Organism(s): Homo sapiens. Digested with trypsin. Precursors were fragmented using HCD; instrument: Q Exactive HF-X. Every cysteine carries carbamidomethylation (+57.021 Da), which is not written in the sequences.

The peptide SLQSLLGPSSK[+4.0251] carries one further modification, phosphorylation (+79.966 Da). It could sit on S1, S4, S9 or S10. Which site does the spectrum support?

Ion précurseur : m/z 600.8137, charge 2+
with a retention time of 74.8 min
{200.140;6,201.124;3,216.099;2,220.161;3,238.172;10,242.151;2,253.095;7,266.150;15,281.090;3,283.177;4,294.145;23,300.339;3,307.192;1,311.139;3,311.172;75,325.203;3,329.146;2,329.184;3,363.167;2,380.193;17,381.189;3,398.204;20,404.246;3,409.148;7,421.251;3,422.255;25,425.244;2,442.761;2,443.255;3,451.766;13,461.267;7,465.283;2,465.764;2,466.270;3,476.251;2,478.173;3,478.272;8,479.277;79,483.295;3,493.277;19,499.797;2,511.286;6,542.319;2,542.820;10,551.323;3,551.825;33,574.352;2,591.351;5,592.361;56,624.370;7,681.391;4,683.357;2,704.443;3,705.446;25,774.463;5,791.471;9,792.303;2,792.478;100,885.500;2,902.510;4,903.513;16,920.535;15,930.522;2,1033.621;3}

The peptide is S[+79.9663]LQSLLGPSSK[+4.0251], with the modification on S1. Agreement with b3 at 409.148, y8 at 792.478 and y9 at 920.535 is found for S1 but not for S4. Fits S1, not S9: y5 at 479.277, y6 at 592.361 and y8 at 792.478. It is S1, and not S10, that fits y5 at 479.277, y6 at 592.361 and y8 at 792.478.

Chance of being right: 99%
Ion assignments: 201.12 (int SL), 216.10 (int QS), 220.16 (y2-H2O), 238.17 (y2), 242.15 (int LQ), 253.10 (a2), 281.09 (b2), 307.19 (y3-H2O), 311.17 (b3-H3PO4), 325.20 (y3), 329.15 (int GPSS), 329.18 (int LQS), 398.20 (b4-H3PO4), 404.25 (y4-H2O), 409.15 (b3), 422.26 (y4), 451.77 (y9-H2O++), 461.27 (y5-H2O), 478.17 (b4-H2O), 479.28 (y5), 511.29 (b5-H3PO4), 551.83 (prec-H3PO4++), 574.35 (y6-H2O), 592.36 (y6), 624.37 (b6-H3PO4), 681.39 (b7-H3PO4), 705.45 (y7), 774.46 (y8-H2O), 792.48 (y8), 903.51 (y9-NH3), 920.54 (y9), 1033.62 (y10)